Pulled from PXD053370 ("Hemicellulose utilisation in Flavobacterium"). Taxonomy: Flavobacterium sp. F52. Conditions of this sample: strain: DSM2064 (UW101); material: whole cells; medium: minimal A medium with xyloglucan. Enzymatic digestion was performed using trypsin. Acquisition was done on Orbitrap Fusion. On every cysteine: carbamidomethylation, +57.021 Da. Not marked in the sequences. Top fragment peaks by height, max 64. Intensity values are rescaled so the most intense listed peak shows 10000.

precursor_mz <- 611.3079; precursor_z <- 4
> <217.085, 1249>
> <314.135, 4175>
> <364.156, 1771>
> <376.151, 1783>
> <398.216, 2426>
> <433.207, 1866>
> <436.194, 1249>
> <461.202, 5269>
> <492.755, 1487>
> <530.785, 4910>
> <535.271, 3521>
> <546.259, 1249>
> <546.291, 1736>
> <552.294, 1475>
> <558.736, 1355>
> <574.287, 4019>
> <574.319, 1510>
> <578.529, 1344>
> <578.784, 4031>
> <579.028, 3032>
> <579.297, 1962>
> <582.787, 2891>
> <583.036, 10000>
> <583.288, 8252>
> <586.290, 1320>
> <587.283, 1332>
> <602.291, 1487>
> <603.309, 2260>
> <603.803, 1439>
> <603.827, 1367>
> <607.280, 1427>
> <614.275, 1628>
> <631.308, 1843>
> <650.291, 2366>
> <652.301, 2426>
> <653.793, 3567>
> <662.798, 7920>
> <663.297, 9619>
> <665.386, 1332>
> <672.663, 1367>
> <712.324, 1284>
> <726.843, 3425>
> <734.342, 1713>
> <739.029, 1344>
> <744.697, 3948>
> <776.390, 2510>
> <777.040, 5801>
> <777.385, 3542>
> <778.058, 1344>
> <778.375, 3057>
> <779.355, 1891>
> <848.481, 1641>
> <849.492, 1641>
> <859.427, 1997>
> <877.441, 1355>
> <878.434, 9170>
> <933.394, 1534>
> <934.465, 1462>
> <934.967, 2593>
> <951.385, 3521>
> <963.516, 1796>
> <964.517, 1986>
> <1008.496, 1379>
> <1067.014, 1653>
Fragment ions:
- 398.216: y3
- 535.271: y4
- 650.291: y5
- 779.355: y6
- 951.385: y8
- 614.275: y10++
- 662.798: y11++
- 726.843: y12++
- 776.390: y13++
- 878.434: y15++
- 934.967: y16++
- 1008.496: y17++
- 672.663: y17+++
- 744.697: y19+++
- 777.040: y20+++
- 583.036: y20++++
- 574.287: b5
- 933.394: y8-H2O
- 653.793: y11-H2O++
- 546.291: a5
- 314.135: int PTD
- 433.207: int DFIG
- 461.202: int PTDF
- 546.259: int PLYGN(+0.98)
- 631.308: int PTDFIG
- 583.288: y20++++ 13C
- 663.297: y11++ 13C
Top hit: IPTDFIGFVKPLYGN(+0.98)EDHHNK
P(correct): 95%
Mods: deamidation on N15
Bond coverage: 14 of 20
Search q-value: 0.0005
Protein: Glucose-6-phosphate isomerase (pgi, A0AAC9D3M2)
Location: 399-419
Precursor neutral mass: 2441.202 Da
Residues the ladder does not order: T3-D4, G7-F8, L12-Y13, G14-N15, H19-K21